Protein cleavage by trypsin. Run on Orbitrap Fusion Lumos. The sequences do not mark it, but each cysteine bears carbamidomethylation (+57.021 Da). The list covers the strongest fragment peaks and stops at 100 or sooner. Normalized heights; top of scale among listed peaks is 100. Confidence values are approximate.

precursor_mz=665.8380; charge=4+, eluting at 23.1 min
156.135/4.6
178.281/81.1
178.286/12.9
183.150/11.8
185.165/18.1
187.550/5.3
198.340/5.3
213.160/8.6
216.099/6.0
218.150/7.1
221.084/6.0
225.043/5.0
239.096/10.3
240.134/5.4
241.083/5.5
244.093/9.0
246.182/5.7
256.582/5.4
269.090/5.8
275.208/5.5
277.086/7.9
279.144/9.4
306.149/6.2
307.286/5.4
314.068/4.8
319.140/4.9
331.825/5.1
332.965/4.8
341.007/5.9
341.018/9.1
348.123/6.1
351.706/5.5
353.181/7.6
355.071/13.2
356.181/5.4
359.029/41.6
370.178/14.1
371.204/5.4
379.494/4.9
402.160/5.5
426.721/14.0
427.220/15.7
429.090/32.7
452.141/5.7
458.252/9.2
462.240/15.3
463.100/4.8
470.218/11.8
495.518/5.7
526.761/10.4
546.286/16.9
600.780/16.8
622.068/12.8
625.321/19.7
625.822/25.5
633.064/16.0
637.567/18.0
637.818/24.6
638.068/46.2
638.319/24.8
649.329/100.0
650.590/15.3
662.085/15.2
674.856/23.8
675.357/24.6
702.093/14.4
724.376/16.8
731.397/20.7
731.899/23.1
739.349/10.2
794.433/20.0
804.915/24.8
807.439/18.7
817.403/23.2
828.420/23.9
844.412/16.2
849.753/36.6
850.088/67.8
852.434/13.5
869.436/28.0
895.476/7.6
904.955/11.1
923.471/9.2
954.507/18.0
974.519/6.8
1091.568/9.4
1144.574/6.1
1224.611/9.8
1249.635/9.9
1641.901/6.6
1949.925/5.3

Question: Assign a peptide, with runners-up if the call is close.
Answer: LPNRNEQAEM(+15.99)LVSAHFDAFAQKK
Confidence: 99%
Could also be: nothing close

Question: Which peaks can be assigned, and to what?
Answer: a2 = 183.150; y2 = 275.208; internal-AEM(+15.99) = 348.123; b7(2+) = 426.721; b8(2+) = 462.240; b9(2+) = 526.761; y9(2+) = 546.286; y11(2+) = 625.321; y11(2+) iso1 = 625.822; y22(4+) = 637.567; y22(4+) iso1 = 637.818; y22(4+) iso2 = 638.068; y22(4+) iso3 = 638.319; y12(2+) = 674.856; y12(2+) iso1 = 675.357; b6 = 724.376; y13(2+) = 731.397; y13(2+) iso1 = 731.899; internal-PNRNEQ = 739.349; y14(2+) = 804.915; y7 = 807.439; y21(3+) = 817.403; y22(3+) = 849.753; y22(3+) iso1 = 850.088; b7 = 852.434; y15(2+) = 869.436; a8 = 895.476; y16(2+) = 904.955; b8 = 923.471; y8 = 954.507; y9 = 1091.568; y11 = 1249.635